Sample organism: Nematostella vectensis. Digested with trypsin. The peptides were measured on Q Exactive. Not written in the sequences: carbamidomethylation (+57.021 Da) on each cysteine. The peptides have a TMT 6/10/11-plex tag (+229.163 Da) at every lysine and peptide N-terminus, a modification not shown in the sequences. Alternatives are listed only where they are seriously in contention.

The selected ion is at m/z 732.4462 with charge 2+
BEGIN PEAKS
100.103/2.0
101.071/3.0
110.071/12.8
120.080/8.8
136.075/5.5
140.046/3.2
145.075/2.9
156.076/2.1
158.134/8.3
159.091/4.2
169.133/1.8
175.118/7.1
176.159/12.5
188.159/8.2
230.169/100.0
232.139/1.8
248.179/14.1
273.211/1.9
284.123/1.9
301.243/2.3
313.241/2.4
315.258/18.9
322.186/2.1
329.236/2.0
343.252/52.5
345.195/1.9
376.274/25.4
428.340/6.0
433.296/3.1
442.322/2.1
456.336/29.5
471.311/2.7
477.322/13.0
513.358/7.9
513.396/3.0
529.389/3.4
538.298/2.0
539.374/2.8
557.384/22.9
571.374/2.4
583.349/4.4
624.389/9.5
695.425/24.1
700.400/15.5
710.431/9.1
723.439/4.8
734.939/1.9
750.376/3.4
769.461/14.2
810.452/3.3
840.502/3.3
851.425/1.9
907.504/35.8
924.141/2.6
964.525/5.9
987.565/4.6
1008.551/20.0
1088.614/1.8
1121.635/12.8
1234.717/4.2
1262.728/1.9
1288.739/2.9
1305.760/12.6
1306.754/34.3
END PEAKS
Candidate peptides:
1. LITPDAFTK	0.99
Mass error: -1.5 ppm; Share of listed intensity explained: 65%; Protein: Enhancer of mRNA-decapping protein 4 C-terminal domain-containing protein (NEMVEDRAFT_v1g220599, A7T0T8); Position in protein: 210-218; Neutral mass: 1462.878 Da; Order not fixed by the main ion series: none
Peak identities: 230.169 = cleaved tag, 343.252 = b1, 907.504 = y6, 456.336 = b2, 376.274 = y1, 695.425 = y4, 557.384 = b3, 1008.551 = y7, 315.258 = a1, 769.461 = b5, 477.322 = y2, 1121.635 = y8, 624.389 = y3, 120.080 = Imm-F, 428.340 = a2, 723.439 = parent-H2O²⁺, 987.565 = b7, 529.389 = a3, 810.452 = y5, 840.502 = b6, 539.374 = b3-H2O, 284.123 = internal PDA, 1088.614 = b8